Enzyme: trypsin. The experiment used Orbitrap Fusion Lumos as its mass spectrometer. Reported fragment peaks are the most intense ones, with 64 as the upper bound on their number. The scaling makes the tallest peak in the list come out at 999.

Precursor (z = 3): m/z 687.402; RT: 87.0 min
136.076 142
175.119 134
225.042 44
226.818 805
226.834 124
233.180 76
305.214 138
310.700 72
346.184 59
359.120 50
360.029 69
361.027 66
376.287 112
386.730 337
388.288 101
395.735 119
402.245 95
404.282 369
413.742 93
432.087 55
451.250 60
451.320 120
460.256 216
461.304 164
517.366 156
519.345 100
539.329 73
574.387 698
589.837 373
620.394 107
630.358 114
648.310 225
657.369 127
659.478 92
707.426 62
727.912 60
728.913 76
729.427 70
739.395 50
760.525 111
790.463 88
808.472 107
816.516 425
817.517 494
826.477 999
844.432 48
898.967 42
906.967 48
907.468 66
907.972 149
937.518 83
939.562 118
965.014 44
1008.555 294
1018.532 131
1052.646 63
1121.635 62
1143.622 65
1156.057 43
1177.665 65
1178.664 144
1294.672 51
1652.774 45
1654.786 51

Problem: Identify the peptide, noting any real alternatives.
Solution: (tmtpro)-TITSTEALLPVLDQVR
Estimated confidence: firm, 99%

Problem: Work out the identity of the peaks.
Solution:
ion	m/z
y1	175.12
whole tag	305.21
y3	402.25
y7++	413.74
b2	519.35
b3	620.39
y5	630.36
b4	707.43
y6	729.43
b5-H2O	790.46
b5	808.47
y7	826.48
b6	937.52
y8	939.56
b7	1008.56
y9	1052.65
b8	1121.64
Another precursor seems to contribute: (tmtpro)-VLGLELGADDYLPK(tmtpro)PFNDR [z=4] - b2 517.37, b3 574.39, y5 648.31, b5 816.52, y7 1177.67